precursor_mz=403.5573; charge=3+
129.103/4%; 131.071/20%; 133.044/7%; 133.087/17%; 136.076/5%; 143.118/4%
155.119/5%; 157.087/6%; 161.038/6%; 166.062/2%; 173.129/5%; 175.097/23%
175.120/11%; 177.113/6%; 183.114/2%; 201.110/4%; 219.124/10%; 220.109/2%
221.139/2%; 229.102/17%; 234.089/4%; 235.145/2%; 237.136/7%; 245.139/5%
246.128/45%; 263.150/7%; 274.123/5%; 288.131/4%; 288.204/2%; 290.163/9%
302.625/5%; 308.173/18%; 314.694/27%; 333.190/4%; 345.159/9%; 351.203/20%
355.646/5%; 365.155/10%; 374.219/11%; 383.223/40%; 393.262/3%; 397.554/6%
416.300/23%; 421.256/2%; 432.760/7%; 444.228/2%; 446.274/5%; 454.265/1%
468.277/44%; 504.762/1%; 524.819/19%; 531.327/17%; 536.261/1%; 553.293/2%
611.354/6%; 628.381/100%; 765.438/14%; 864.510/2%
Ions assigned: [(133.044, "a1"), (175.120, "y1"), (237.136, "internal VH"), (246.128, "a2"), (274.123, "b2"), (288.204, "y2"), (308.173, "internal AVH"), (314.694, "y5^2+"), (345.159, "b3"), (374.219, "y6-18^2+"), (383.223, "y6^2+"), (397.554, "p-18^3+"), (416.300, "y3"), (421.256, "internal LAVH"), (432.760, "y7^2+"), (444.228, "b4"), (454.265, "internal PDKI"), (468.277, "y8^2+"), (524.819, "y9^2+"), (531.327, "y4"), (611.354, "y5-17"), (628.381, "y5"), (765.438, "y6"), (864.510, "y7")]
Peptide: C[Carbamidomethyl]LAVHPDKIR
Match confidence: almost certain
Calculated monoisotopic mass: 1207.6496 Da
Bond coverage: 9 of 9
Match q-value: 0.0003
Protein's organism: Mus musculus
Residues the ladder does not order: none

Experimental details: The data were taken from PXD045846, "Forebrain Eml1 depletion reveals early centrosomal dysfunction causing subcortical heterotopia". The sample was prepared from Mus musculus. Recorded for this sample: strain: Neuro2A; material: cells; genotype: BioID-EML1 T243A mutant; treatment: biotin; dose: 0.05 mM; extract: streptavidin pull-down of biotinylated proteins. Enzyme used for proteolysis: trypsin. These are HCD spectra acquired on Q Exactive.